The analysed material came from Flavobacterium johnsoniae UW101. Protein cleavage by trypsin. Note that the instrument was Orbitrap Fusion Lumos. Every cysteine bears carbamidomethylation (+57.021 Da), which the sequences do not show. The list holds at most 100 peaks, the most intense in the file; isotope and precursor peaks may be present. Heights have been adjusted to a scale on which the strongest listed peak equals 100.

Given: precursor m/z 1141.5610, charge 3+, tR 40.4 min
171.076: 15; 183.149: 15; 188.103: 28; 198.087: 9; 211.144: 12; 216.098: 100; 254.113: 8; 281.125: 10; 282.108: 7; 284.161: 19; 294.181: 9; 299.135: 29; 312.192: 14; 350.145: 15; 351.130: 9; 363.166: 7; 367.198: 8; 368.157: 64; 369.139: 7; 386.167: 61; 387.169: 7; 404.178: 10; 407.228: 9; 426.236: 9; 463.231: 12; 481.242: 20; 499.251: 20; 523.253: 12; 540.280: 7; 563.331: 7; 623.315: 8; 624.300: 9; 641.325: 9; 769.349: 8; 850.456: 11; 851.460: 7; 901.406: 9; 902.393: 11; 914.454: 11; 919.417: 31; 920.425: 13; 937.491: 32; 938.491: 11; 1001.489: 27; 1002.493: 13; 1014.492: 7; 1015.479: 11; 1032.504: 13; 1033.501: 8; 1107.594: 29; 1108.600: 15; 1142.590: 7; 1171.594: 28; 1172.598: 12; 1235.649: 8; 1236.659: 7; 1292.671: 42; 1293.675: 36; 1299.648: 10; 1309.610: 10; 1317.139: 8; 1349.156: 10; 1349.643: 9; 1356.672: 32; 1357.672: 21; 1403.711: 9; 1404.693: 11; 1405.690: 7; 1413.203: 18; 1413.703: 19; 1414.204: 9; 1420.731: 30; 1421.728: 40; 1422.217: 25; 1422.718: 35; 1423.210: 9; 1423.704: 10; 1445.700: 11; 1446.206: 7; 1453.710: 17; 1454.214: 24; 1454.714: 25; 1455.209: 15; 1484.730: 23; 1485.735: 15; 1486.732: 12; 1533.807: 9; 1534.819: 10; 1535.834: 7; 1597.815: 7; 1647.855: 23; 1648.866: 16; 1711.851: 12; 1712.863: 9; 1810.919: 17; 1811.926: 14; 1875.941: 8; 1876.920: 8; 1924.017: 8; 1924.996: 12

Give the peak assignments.
a2 (188.10) | b2-H2O (198.09) | b2 (216.10) | int(PLT-H2O) (294.18) | b3-H2O (299.14) | int(PLT) (312.19) | b4-H2O (386.17) | b4-H2O+i (387.17) | b4 (404.18) | y3 (407.23) | int(PLTN) (426.24) | b5-H2O (499.25) | int(PLTNN) (540.28) | y4 (563.33) | y11-H2O²⁺ (641.33) | y7-CH4SO (850.46) | y7-CH4SO+i (851.46) | y7 (914.45) | y8-CH4SO (937.49) | y8-CH4SO+i (938.49) | y8 (1001.49) | y8+i (1002.49) | y10-CH4SO (1107.59) | y10-CH4SO+i (1108.60) | y10 (1171.59) | y10+i (1172.60) | y11-CH4SO (1235.65) | y11-CH4SO+i (1236.66) | y12-CH4SO (1292.67) | y12-CH4SO+i (1293.68) | y11 (1299.65) | y12 (1356.67) | y12+i (1357.67) | y13-CH4SO (1420.73) | y13-CH4SO+i (1421.73) | y25²⁺ (1453.71) | y25²⁺+i (1454.21) | y25²⁺+2i (1454.71) | y25²⁺+3i (1455.21) | y13 (1484.73) | y13+i (1485.74) | y13+2i (1486.73) | y14-CH4SO (1533.81) | y14-CH4SO+i (1534.82) | y14-CH4SO+2i (1535.83) | y14 (1597.82) | y15-CH4SO (1647.86) | y15-CH4SO+i (1648.87) | y15 (1711.85) | y15+i (1712.86) | y16-CH4SO (1810.92) | y16-CH4SO+i (1811.93) | y17-CH4SO (1924.02)

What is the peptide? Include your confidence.
- NTTSLPLTNNTYDLYNIQGQGISGM(+15.99)FRPYK (confidence 99%)

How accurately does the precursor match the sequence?
Compared with the calculated m/z (1141.5610), the error amounts to 0.0 ppm.

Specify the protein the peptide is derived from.
Uncharacterized protein (Fjoh_0601, A5FMD1), residues 352 to 381.

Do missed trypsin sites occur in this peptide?
Missed sites: 0.